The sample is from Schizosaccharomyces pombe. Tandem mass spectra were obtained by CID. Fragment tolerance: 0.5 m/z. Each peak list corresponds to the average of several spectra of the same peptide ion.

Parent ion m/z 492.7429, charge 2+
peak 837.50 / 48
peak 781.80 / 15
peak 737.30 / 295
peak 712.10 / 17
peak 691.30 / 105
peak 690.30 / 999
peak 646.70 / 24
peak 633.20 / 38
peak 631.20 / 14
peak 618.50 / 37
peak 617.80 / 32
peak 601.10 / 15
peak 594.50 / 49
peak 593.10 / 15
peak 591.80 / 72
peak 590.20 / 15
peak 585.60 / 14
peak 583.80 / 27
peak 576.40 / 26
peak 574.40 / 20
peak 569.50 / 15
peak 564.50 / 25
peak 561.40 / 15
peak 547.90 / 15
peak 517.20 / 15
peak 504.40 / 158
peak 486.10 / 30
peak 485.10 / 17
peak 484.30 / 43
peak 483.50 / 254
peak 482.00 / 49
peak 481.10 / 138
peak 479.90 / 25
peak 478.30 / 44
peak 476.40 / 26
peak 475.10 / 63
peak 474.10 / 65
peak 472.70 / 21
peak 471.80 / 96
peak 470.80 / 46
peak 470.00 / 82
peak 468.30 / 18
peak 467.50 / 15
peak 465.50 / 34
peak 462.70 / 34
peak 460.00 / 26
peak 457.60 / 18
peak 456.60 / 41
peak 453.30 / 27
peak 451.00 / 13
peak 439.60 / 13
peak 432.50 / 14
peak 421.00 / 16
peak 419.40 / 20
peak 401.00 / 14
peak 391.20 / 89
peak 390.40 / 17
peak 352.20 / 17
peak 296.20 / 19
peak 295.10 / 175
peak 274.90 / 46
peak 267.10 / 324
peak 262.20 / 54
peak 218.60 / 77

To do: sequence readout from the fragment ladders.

With a charge of 2+, the precursor at m/z 492.7429 amounts to 983.471 Da as a neutral molecule.

y series read C-terminus first; origin at water plus a proton (19.018):
y2 262.20: +243.18 = possibly D + K/Q, or E + N, or G + W, or R + S (order not shown)
y3 391.20: +129.00 = E
y4 504.40: +113.20 = L/I
y5 633.20: +128.80 = E
y6 690.30: +57.10 = G
y7 837.50: +147.20 = F
From the final y ion to the whole peptide (MH+): 146.98 = F

We read the b series from the N-terminus, starting from a proton (1.007):
b2 295.10: +294.09 = possibly F + F, or F + M(+15.99), or M + Y, or M(+15.99) + M(+15.99) (order not shown)
b? 481.10: +186.00 = possibly W, or A + D, or E + G, or S + V (order not shown)

Partial sequence: FFGELE<243.18>. L is written for L/I.

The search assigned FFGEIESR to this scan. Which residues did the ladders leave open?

SR accounts for the 243.18 gap (calc. 243.133).
Peptide mass: 983.471 Da (calculated).

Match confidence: confident, 99%
Matched peaks: 690.30 [y6], 267.10 [a2], 483.50 [prec-H2O^2], 295.10 [b2], 504.40 [y4], 481.10 [b4], 691.30 [y6 M+1], 391.20 [y3], 262.20 [y2], 482.00 [b4 M+1], 837.50 [y7], 633.20 [y5], 576.40 [b5-H2O]